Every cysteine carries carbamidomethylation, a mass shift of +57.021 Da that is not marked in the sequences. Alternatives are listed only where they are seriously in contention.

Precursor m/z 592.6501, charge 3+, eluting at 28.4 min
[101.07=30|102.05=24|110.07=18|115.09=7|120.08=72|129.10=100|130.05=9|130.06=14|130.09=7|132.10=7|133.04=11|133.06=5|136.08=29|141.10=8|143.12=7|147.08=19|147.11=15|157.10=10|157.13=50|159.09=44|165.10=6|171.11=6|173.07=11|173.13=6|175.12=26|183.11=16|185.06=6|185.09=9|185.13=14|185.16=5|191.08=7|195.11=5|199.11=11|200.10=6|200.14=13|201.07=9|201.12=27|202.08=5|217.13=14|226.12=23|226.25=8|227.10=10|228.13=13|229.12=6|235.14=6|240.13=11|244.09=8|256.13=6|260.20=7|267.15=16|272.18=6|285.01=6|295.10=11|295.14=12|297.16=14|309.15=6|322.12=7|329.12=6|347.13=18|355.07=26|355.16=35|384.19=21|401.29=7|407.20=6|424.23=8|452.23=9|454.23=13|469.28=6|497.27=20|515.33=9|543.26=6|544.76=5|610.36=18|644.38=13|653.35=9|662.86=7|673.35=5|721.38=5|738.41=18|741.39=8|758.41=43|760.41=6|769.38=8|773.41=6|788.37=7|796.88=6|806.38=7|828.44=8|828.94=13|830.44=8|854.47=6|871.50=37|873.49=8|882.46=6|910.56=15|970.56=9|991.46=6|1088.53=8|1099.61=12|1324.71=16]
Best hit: H[Oxidation]QGLPQEVLNENLLR (70%)
Precursor neutral mass: 1774.928 Da
Labelled peaks: 101.07 is Imm-Q, 102.05 is Imm-E, 110.07 is Imm-H, 175.12 is y1, 322.12 is b3-NH3, 401.29 is y3, 424.23 is a4, 452.23 is b4, 515.33 is y4, 644.38 is y5, 662.86 is y11^2, 741.39 is y6-NH3, 758.41 is y6, 788.37 is b7-H2O, 806.38 is b7, 854.47 is y7-NH3, 871.50 is y7, 970.56 is y8, 1099.61 is y9, 1324.71 is y11

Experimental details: The sample analysed here came from Homo sapiens. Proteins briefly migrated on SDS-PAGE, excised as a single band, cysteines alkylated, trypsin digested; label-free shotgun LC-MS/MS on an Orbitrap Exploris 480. The sample: material: ancient tooth. Proteins were proteolysed with trypsin. Measurements were performed with Orbitrap Exploris 480 as the instrument.